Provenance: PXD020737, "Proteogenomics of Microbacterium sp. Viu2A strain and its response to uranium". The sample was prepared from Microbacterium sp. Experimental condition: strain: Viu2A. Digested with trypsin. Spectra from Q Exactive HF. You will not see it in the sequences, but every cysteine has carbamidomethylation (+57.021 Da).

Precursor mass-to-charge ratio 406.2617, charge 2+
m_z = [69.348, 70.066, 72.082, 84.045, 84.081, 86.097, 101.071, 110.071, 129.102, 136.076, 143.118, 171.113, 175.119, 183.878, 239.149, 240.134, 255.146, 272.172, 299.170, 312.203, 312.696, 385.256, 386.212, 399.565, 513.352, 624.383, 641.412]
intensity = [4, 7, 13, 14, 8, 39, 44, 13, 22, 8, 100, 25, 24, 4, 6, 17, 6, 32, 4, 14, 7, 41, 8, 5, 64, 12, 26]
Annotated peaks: y1 = 175.119, y3 = 385.256, y4 = 513.352, y6 = 641.412, b2 = 171.113, b4 = 299.170, y6-NH3 = 624.383, y6-NH3 2+ = 312.696, a2 = 143.118, Imm-P = 70.066, Imm-K-NH3 = 84.081, Imm-L/I = 86.097
Candidates: {"GLAGKPLR": "98%"}
PTMs: none | Calculated mass: 810.5076 Da | Share of listed intensity explained: 63% | Precursor neutral mass: 810.509 Da | Residues the ladder does not order: G1-L2, A3-G4, P6-L7